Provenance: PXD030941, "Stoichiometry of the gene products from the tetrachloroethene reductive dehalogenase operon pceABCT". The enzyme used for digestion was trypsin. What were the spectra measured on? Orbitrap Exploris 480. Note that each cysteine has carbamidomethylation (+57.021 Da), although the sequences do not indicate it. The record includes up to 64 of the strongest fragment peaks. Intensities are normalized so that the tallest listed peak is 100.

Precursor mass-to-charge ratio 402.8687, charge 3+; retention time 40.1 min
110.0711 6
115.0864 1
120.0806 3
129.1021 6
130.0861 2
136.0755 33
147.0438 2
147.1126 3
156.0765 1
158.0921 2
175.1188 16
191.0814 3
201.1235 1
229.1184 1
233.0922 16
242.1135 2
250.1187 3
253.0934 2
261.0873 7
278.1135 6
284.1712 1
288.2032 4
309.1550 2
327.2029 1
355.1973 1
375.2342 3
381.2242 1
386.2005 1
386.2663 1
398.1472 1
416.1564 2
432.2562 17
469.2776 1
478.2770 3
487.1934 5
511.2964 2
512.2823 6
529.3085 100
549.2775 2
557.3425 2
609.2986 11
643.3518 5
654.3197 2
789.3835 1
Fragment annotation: imm(H) 110.0711, y1-H2O+ 129.1021, y1-NH3+ 130.0861, imm(Y) 136.0755, y1+ 147.1126, b2+ 253.0934, y2+ 284.1712, y3+ 381.2242, b3-H2O+ 398.1472, b3+ 416.1564, y4+ 478.2770, b4+ 487.1934
Candidate: HDYAIEPPHK
Conf.: almost certain
Elemental formula: C55H79N15O16
Calculated monoisotopic mass: 1205.5829 Da
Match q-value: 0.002
Residues whose order the peaks leave open: H1-D2, I5-E6